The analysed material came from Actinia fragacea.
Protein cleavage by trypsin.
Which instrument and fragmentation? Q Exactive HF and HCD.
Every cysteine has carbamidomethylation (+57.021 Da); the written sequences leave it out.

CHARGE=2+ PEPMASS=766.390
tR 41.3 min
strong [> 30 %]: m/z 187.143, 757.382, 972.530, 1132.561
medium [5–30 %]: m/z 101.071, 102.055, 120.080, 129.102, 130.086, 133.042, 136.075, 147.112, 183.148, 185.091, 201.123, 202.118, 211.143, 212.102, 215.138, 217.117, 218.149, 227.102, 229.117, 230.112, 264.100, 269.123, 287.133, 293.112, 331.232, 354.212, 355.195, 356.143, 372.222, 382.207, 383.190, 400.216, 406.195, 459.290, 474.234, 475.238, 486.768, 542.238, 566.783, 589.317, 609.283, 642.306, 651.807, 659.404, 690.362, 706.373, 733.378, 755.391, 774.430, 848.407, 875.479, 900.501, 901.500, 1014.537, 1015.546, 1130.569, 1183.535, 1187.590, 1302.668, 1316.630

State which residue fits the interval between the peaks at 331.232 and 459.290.
The spacing of 128.058 matches glutamine (Q), whose residue mass is 128.059.

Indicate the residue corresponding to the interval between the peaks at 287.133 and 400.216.
Gap of 113.083 observed, consistent with residue mass 113.084 for leucine or isoleucine (L/I).

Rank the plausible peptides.
QTGLCPTDSLQIAK (confidence 99%)

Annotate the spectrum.
101.071 (a1), 129.102 (y1-H2O), 130.086 (y1-NH3), 133.042 (C(cam) immonium), 147.112 (y1), 201.123 (y2-NH3), 202.118 (a2), 212.102 (b2-H2O), 218.149 (y2), 230.112 (b2), 269.123 (b3-H2O), 287.133 (b3), 331.232 (y3), 372.222 (a4), 382.207 (b4-H2O), 383.190 (b4-NH3), 400.216 (b4), 459.290 (y4), 486.768 (y9^2+), 542.238 (b5-H2O), 566.783 (y10^2+), 642.306 (int PTDSLQ), 659.404 (y6), 757.382 (precursor-H2O^2+), 774.430 (y7), 875.479 (y8), 972.530 (y9), 1132.561 (y10), 1183.535 (b11-H2O), 1302.668 (y12)